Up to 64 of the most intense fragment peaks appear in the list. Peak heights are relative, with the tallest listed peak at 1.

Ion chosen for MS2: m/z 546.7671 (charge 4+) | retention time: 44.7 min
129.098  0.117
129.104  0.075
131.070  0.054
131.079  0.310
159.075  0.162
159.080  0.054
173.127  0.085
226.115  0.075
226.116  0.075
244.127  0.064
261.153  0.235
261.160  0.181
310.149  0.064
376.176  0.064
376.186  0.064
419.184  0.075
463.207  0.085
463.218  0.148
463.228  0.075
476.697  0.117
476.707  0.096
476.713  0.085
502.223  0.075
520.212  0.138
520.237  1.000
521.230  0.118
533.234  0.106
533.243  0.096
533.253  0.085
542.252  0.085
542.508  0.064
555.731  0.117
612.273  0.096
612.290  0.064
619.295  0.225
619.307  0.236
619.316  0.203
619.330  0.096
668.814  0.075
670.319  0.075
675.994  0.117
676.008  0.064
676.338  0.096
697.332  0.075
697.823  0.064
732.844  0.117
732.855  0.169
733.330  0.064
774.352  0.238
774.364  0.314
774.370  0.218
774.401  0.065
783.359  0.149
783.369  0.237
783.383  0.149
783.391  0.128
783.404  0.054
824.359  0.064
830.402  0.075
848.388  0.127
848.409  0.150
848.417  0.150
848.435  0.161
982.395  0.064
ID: SADGDEGGRHQLIGATVGSDNK - 99%
Chemical formula: C87H142N30O36
Matched intensity: 43%
Species: Chlamydomonas reinhardtii
Observed mass: 2183.039 Da
Fragment assignments:
261.153: y2
376.186: y3
463.218: y4
520.237: y5
619.307: y6
848.409: y9
675.994: y20^3
159.075: b2
982.395: b10
555.731: b11^2
612.273: b12^2
668.814: b13^2
697.332: b14^2
732.844: b15^2
783.369: b16^2
129.104: y1-H2O
244.127: y2-NH3
502.223: y5-H2O
774.364: y8-NH3
830.402: y9-H2O
542.252: parent-H2O^4
542.508: parent-NH3^4

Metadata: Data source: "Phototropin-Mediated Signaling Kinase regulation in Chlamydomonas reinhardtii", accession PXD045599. The origin of the sample is Chlamydomonas reinhardtii. Digested with trypsin. Spectra were acquired on TripleTOF 5600.